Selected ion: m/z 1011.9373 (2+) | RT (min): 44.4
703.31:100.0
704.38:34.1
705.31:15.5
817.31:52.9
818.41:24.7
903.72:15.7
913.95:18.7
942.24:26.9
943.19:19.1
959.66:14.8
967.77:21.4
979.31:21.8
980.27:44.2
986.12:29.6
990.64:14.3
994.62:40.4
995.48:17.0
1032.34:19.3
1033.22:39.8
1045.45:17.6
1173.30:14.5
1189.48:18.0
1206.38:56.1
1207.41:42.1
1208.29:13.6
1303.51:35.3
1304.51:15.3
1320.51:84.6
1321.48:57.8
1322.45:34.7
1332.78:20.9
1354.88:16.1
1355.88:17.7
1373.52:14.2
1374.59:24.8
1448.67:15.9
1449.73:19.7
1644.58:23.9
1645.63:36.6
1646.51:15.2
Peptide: TC(cam)VDVNEC(cam)DLNPNIC(cam)LS
Confidence: 90%
Chemical formula: C80H131N23O32S3; Calculated monoisotopic mass: 2021.8493 Da; Mass error: +5.3 ppm; Explained intensity: 48%; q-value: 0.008; From protein: Fibrillin-1 (FBN1, P35555); Taxon: Homo sapiens; Observed mass: 2021.860 Da; Specificity: one end was not made by the enzyme
Fragment ions:
703.31:100.0 y6
704.38:34.1 y6+i
705.31:15.5 unknown
817.31:52.9 y7
818.41:24.7 unknown
903.72:15.7 unknown
913.95:18.7 unknown
942.24:26.9 unknown
943.19:19.1 unknown
959.66:14.8 unknown
967.77:21.4 unknown
979.31:21.8 unknown
980.27:44.2 unknown
986.12:29.6 unknown
990.64:14.3 unknown
994.62:40.4 unknown
995.48:17.0 unknown
1032.34:19.3 unknown
1033.22:39.8 unknown
1045.45:17.6 y9
1173.30:14.5 unknown
1189.48:18.0 b10-NH3
1206.38:56.1 b10
1207.41:42.1 b10+i
1208.29:13.6 unknown
1303.51:35.3 unknown
1304.51:15.3 unknown
1320.51:84.6 b11
1321.48:57.8 b11+i
1322.45:34.7 unknown
1332.78:20.9 unknown
1354.88:16.1 unknown
1355.88:17.7 unknown
1373.52:14.2 unknown
1374.59:24.8 unknown
1448.67:15.9 y12
1449.73:19.7 unknown
1644.58:23.9 b14
1645.63:36.6 y14-NH3
1646.51:15.2 y14-NH3+i

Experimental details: Organism of origin: Homo sapiens. Sample conditions: material: epiretinal membrane; clinical group: idiopathic epiretinal membrane. The peptides result from digestion with trypsin. Instrument: Orbitrap Fusion, CID. Fragments were measured at unit resolution, so match them within 0.5 m/z.